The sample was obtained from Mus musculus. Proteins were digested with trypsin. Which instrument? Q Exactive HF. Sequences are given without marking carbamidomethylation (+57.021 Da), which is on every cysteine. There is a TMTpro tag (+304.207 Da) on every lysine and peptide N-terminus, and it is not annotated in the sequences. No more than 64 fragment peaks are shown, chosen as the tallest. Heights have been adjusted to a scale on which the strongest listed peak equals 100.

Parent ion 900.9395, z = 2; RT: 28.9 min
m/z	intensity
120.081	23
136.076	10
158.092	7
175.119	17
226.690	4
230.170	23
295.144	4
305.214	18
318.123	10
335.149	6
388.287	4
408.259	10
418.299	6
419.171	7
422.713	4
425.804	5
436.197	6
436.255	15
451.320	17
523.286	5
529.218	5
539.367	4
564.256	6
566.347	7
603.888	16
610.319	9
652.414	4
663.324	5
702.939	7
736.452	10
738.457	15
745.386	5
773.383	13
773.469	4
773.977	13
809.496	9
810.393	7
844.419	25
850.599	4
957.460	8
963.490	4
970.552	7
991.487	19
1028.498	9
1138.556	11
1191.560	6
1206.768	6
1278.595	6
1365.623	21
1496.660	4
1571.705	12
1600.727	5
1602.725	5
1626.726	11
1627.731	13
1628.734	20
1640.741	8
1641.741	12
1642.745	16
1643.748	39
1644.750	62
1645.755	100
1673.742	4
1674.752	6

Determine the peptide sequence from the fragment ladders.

At charge 2+, a precursor m/z of 900.9395 gives a neutral mass of 1799.864 Da.

Stepping through the y ions from the C-terminus, beginning from water plus a proton (19.018):
y1 175.119: +156.101 = R
y2 335.149: +160.030 = C(+57.02)
y3 436.197: +101.048 = T
y4 564.256: +128.059 = Q
y5 663.324: +99.068 = V
y6 810.393: +147.069 = F
y7 957.460: +147.067 = F
y8 1028.498: +71.038 = A
y9 1191.560: +163.062 = Y
y10 1278.595: +87.035 = S
y11 1365.623: +87.028 = S
Going from the last y ion to the whole peptide (MH+): 435.25 = M with the terminal +304.21

Here is the b series, read from the N-terminus and starting from a proton (1.007):
b1 436.255: +435.248 = M with the terminal +304.21
b2 523.286: +87.031 = S
b3 610.319: +87.033 = S
b4 773.383: +163.064 = Y
b5 844.419: +71.036 = A
b6 991.487: +147.068 = F
b7 1138.556: +147.069 = F

Record: peptide MSSYAFFVQTCR, matched; mass 1799.866 Da, calculated.

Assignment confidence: firm, 99%
Assigned peaks:
- imm F, 120.081
- imm Y, 136.076
- y_1-17, 158.092
- y_1, 175.119
- cleaved tag, 305.214
- y_2-17, 318.123
- y_2, 335.149
- a_1, 408.259
- y_3-17, 419.171
- y_3, 436.197
- b_1, 436.255
- b_2, 523.286
- y_4, 564.256
- b_3, 610.319
- y_5, 663.324
- a_4, 745.386
- b_4, 773.383
- y_6, 810.393
- b_5, 844.419
- y_7, 957.460
- a_6, 963.490
- b_6, 991.487
- y_8, 1028.498
- b_7, 1138.556
- y_9, 1191.560
- y_10, 1278.595
- y_11, 1365.623